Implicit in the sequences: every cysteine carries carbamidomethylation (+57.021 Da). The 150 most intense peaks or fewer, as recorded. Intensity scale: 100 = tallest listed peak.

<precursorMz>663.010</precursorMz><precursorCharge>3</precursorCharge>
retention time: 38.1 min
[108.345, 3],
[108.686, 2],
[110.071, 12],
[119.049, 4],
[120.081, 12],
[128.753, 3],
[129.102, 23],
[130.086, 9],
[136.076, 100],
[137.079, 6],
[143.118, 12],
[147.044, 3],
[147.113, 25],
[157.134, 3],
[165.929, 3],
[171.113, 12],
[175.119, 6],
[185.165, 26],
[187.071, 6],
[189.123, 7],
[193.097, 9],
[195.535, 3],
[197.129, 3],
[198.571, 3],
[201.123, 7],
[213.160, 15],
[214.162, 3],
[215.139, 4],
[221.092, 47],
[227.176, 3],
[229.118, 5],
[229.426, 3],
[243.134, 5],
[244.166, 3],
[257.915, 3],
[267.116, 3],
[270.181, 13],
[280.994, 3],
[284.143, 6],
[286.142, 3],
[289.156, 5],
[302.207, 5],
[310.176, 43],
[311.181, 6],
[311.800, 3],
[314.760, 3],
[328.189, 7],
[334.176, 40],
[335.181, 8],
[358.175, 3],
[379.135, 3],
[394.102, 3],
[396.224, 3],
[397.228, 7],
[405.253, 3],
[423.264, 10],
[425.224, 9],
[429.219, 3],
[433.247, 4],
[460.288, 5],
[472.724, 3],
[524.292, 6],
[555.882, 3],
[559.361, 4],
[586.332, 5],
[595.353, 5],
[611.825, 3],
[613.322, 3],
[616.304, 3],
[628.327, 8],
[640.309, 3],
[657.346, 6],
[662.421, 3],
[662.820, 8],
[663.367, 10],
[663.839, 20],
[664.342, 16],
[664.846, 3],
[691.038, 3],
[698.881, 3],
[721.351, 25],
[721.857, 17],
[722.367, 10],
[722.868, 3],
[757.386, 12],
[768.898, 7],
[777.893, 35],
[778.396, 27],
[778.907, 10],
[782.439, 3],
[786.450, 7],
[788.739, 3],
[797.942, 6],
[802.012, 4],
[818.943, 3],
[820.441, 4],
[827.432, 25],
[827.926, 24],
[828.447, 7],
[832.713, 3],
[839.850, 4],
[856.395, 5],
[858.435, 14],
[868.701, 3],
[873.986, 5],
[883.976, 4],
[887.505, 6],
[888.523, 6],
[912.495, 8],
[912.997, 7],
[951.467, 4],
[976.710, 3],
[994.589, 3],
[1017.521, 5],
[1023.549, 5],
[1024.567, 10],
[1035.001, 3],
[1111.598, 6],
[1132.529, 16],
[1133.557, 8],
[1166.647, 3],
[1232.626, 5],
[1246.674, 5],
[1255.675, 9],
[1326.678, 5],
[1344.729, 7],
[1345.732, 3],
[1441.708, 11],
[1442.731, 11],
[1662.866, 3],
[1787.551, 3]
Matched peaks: 147.113: y1+, 310.176: y2+, 423.264: y3+, 586.332: y4+, 786.450: y6+, 887.505: y7+, 1024.567: y8+, 1111.598: y9+, 628.327: y11++, 1326.678: y12+, 1441.708: y13+, 721.351: y13++, 777.893: y14++, 827.432: y15++, 883.976: y16++, 912.495: y17++, 221.092: b2+, 334.176: b3+, 433.247: b4+, 129.102: y1-H2O+, 130.086: y1-NH3+, 405.253: y3-H2O+, 768.898: y14-H2O++, 858.435: b9-H2O+, 193.097: a2+, 657.346: p-NH3+++, 143.118: int. GI-CO, 171.113: int. GI, 185.165: int. IV-CO, 187.071: int. DA, 201.123: int. SL, 213.160: int. IV, 229.118: int. LD, 270.181: int. GIV, 328.189: int. VLD, 110.071: immonium H, 136.076: immonium Y, 137.079: immonium Y iso1, 214.162: int. IV iso1, 311.181: y2+ iso1, 335.181: b3+ iso1, 721.857: y13++ iso1, 778.396: y14++ iso1, 827.926: y15++ iso1, 912.997: y17++ iso1
Leading candidate: YGIVLDAGSSHTSLYIYK
Conf.: 99%
Competing matches: none in contention
Modifications: none
Molecular formula: C92H139N21O28
Monoisotopic mass: 1986.0098 Da
Bond coverage: 15 of 17
Protein: Ectonucleoside triphosphate diphosphohydrolase 1 (ENTPD1, P49961)
Residues: 49-66
Protein's organism: Homo sapiens
Measured neutral mass: 1986.008 Da

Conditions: Sample origin: Homo sapiens. Peptides were generated by digestion with trypsin. Ion dissociation was performed by HCD.